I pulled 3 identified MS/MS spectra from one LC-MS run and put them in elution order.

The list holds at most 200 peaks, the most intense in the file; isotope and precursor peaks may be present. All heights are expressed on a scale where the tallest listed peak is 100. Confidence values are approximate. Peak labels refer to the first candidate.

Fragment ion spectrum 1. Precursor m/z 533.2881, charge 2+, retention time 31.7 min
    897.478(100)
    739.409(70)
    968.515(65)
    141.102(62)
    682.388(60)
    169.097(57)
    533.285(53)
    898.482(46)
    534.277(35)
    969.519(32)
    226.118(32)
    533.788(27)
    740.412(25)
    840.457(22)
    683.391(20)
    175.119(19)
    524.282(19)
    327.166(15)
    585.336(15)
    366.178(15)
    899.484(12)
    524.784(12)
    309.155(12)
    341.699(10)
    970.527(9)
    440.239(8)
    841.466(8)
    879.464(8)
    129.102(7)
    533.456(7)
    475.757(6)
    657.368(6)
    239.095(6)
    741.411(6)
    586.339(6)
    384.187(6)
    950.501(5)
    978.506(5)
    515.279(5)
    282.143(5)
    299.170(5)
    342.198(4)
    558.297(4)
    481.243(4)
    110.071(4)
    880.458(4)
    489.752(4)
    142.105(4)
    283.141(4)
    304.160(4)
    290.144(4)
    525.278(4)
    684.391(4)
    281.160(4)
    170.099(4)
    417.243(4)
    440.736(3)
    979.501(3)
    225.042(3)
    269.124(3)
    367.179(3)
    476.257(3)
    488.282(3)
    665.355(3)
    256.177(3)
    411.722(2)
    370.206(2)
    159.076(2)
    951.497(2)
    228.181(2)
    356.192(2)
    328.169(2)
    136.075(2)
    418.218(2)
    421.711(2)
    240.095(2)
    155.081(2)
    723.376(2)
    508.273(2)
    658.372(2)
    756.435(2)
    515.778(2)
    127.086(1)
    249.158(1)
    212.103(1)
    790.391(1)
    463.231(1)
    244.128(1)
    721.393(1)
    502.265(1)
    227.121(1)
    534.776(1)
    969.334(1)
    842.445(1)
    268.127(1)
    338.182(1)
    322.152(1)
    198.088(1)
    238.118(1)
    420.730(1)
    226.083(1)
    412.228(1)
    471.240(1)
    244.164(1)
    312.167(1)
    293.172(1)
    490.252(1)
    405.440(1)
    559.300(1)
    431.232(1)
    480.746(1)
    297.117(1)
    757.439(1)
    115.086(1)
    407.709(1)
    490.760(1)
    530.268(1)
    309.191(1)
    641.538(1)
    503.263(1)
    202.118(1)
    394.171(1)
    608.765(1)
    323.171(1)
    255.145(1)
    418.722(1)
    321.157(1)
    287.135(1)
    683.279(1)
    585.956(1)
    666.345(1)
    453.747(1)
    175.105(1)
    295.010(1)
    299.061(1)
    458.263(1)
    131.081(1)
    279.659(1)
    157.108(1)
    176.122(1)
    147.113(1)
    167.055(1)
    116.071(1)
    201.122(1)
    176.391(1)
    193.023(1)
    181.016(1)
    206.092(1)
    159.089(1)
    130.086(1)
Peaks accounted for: 127.086 (int. GP-28); 131.081 (int. GT-28); 141.102 (a2); 142.105 (a2 13C); 155.081 (int. GP); 157.108 (y1-18); 159.076 (int. GT); 169.097 (b2); 170.099 (b2 13C); 175.119 (y1); 176.122 (y1 13C); 226.118 (b3); 227.121 (b3 13C); 287.135 (y2-17); 293.172 (y5^2); 299.170 (a4); 304.160 (y2); 309.155 (b4-18); 323.171 (int. GPPA); 327.166 (b4); 328.169 (b4 13C); 341.699 (y6^2); 342.198 (y6^2 13C); 356.192 (a5); 366.178 (b5-18); 367.179 (b5-18 13C); 370.206 (y7^2); 384.187 (b5); 411.722 (y8-18^2); 412.228 (y8-18^2 13C); 417.243 (y3); 420.730 (y8^2); 440.239 (y9-18^2); 440.736 (y9-18^2 13C); 463.231 (b6-18); 475.757 (y10-18^2); 476.257 (y10-18^2 13C); 481.243 (b6); 488.282 (y4); 508.273 (int. PPALE); 524.282 (precursor-18^2); 524.784 (precursor-18^2 13C); 533.285 (precursor^2); 533.788 (precursor^2 13C); 585.336 (y5); 586.339 (y5 13C); 665.355 (y6-17); 682.388 (y6); 683.391 (y6 13C); 684.391 (y6 13C2); 721.393 (y7-18); 739.409 (y7); 740.412 (y7 13C); 741.411 (y7 13C2); 840.457 (y8); 841.466 (y8 13C); 879.464 (y9-18); 897.478 (y9); 898.482 (y9 13C); 899.484 (y9 13C2); 950.501 (y10-18); 951.497 (y10-18 13C); 968.515 (y10); 969.519 (y10 13C); 970.527 (y10 13C2)
Candidate: PAGTGPPALER - confident
Protein: Pleckstrin homology domain-containing family G member 5 (PLEKHG5, O94827)
Protein's organism: Homo sapiens

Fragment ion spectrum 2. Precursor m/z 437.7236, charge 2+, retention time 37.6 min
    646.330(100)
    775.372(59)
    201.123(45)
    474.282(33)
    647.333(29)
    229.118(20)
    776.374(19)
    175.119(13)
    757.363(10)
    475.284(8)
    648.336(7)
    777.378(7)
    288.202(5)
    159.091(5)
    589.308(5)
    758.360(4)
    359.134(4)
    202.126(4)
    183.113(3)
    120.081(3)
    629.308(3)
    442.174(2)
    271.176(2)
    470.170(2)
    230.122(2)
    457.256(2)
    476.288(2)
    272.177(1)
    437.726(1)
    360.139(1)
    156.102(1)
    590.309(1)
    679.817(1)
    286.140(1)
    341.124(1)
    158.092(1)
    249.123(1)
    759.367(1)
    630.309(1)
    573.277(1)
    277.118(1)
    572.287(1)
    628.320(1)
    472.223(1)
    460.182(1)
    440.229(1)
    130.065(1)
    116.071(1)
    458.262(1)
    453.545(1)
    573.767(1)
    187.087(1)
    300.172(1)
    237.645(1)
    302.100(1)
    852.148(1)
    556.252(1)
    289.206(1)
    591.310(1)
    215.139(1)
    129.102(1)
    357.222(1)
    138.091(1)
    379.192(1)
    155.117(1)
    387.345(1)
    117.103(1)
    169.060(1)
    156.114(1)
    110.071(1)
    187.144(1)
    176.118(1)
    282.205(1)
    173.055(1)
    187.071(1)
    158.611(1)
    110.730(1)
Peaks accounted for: 158.092 (y1-17); 159.091 (imm. W); 173.055 (int. GD); 175.119 (y1); 187.071 (int. Q[Deamidated]G); 201.123 (a2); 202.126 (a2 13C); 229.118 (b2); 230.122 (b2 13C); 271.176 (y2-17); 272.177 (int. WI-28); 286.140 (b3); 288.202 (y2); 289.206 (y2 13C); 300.172 (int. WI); 302.100 (int. Q[Deamidated]GD); 359.134 (int. GDW); 360.139 (int. GDW 13C); 437.726 (precursor^2); 457.256 (y3-17); 458.262 (y3-17 13C); 474.282 (y3); 475.284 (y3 13C); 476.288 (y3 13C2); 572.287 (y4-17); 589.308 (y4); 590.309 (y4 13C); 591.310 (y4 13C2); 628.320 (y5-18); 629.308 (y5-17); 630.309 (y5-17 13C); 646.330 (y5); 647.333 (y5 13C); 648.336 (y5 13C2); 757.363 (y6-18); 758.360 (y6-18 13C); 759.367 (y6-18 13C2); 775.372 (y6); 776.374 (y6 13C); 777.378 (y6 13C2)
Candidate: VQ[Deamidated]GDWIR - confident
Protein: Inositol polyphosphate 5-phosphatase OCRL (OCRL, Q01968)
Protein's organism: Homo sapiens

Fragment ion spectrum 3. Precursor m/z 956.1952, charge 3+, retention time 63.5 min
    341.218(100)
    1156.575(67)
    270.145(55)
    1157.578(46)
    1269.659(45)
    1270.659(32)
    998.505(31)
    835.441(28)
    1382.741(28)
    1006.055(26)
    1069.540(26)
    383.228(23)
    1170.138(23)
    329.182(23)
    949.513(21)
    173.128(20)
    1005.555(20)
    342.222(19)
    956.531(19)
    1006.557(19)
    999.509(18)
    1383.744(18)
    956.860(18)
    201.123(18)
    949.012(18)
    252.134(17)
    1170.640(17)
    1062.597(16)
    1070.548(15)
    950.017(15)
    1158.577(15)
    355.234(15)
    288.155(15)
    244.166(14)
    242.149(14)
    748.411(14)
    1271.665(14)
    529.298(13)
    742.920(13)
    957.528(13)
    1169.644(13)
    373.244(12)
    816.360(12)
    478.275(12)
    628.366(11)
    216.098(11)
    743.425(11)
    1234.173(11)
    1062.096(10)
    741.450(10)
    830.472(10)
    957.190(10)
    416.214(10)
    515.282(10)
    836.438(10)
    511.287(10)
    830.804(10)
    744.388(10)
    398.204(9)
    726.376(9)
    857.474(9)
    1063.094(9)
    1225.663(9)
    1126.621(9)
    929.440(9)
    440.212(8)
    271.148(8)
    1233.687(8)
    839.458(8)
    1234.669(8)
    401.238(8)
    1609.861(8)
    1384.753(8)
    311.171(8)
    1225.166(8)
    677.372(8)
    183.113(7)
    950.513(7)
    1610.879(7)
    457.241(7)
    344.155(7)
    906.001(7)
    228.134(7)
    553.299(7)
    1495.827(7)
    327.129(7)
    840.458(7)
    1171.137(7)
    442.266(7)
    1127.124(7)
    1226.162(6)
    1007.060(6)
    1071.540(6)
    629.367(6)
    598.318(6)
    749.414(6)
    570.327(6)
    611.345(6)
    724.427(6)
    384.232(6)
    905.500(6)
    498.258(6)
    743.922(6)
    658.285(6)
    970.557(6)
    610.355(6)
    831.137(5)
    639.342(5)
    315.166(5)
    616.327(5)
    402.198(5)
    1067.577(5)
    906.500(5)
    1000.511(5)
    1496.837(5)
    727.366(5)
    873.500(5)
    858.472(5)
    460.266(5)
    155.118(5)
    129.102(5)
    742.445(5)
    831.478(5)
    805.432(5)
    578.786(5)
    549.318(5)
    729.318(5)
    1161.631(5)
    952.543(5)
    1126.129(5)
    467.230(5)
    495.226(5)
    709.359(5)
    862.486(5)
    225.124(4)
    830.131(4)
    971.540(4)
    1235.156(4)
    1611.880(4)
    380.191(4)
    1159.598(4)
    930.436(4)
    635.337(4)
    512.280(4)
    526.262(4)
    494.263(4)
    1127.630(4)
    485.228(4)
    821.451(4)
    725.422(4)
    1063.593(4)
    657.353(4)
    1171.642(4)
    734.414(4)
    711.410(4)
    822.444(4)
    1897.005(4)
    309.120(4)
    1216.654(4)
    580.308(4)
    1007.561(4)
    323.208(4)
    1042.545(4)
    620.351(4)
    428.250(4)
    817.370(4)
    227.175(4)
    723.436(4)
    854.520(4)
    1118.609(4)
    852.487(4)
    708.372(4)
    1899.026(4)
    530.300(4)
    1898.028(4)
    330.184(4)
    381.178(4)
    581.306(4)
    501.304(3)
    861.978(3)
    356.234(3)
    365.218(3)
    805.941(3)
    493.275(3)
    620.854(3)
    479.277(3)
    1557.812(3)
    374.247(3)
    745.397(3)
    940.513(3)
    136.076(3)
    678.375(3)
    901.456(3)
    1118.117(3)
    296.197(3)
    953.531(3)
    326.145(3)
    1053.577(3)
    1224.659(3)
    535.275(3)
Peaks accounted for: 129.102 (y1-18); 136.076 (imm. Y); 173.128 (a2); 183.113 (b2-18); 201.123 (b2); 216.098 (int. QS); 227.175 (int. LL); 228.134 (int. LN); 242.149 (int. IQ); 244.166 (y2); 270.145 (b3-18); 271.148 (b3-18 13C); 288.155 (b3); 311.171 (int. SIQ-18); 315.166 (int. SLN); 323.208 (y3-18); 326.145 (int. QSQ-18); 329.182 (int. SIQ); 330.184 (int. SIQ 13C); 341.218 (y3); 342.222 (y3 13C); 344.155 (int. QSQ); 355.234 (int. QLL); 356.234 (int. QLL 13C); 373.244 (a4); 374.247 (a4 13C); 383.228 (b4-18); 384.232 (b4-18 13C); 401.238 (b4); 402.198 (int. SSLN); 416.214 (int. SSIQ); 428.250 (int. SLNL); 442.266 (int. SQLL); 457.241 (int. IQSQ); 460.266 (y4-18); 478.275 (y4); 479.277 (y4 13C); 501.304 (a5); 511.287 (b5-18); 529.298 (b5); 530.300 (b5 13C); 535.275 (y10^2); 549.318 (y5); 578.786 (y11^2); 598.318 (b6-18); 616.327 (b6); 635.337 (y12^2); 677.372 (y6); 678.375 (y6 13C); 726.376 (b7-18); 727.366 (b7-17); 744.388 (b7); 745.397 (b7 13C); 748.411 (y7); 749.414 (y7 13C); 805.432 (y15^2); 805.941 (y15^2 13C); 835.441 (y8); 836.438 (y8 13C); 839.458 (b8-18); 840.458 (b8-18 13C); 857.474 (b8); 858.472 (b8 13C); 861.978 (y16^2); 862.486 (y16^2 13C); 905.500 (y17^2); 906.001 (y17^2 13C); 906.500 (y17^2 13C2); 949.012 (y18^2); 949.513 (y18^2 13C); 950.017 (y18^2 13C2); 950.513 (y18^2 13C3); 952.543 (b9-18); 953.531 (b9-17); 970.557 (b9); 998.505 (y9); 999.509 (y9 13C); 1000.511 (y9 13C2); 1005.555 (y19^2); 1006.055 (y19^2 13C); 1006.557 (y19^2 13C2); 1007.060 (y19^2 13C3); 1053.577 (y20-17^2); 1062.096 (y20^2); 1062.597 (y20^2 13C); 1063.094 (y20^2 13C2); 1063.593 (y20^2 13C3); 1069.540 (y10); 1070.548 (y10 13C); 1126.129 (y21^2); 1126.621 (y21^2 13C); 1127.124 (y21^2 13C2); 1127.630 (y21^2 13C3); 1156.575 (y11); 1157.578 (y11 13C); 1158.577 (y11 13C2); 1169.644 (y22^2); 1170.138 (y22^2 13C); 1170.640 (y22^2 13C2); 1171.137 (y22^2 13C3); 1224.659 (y23-18^2); 1225.166 (y23-17^2); 1225.663 (y23-17^2 13C); 1226.162 (y23-17^2 13C2); 1269.659 (y12); 1270.659 (y12 13C); 1271.665 (y12 13C2); 1382.741 (y13); 1383.744 (y13 13C); 1384.753 (y13 13C2); 1495.827 (y14); 1496.837 (y14 13C); 1609.861 (y15); 1897.005 (y18)
Candidate: LSSIQSQLLSSLNLLLSAYSAQAHPPK - confident
Protein: KN motif and ankyrin repeat domain-containing protein 4 (KANK4, Q5T7N3)
Protein's organism: Homo sapiens

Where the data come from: This one is from Homo sapiens. Enzyme: trypsin. Spectra were acquired by HCD fragmentation.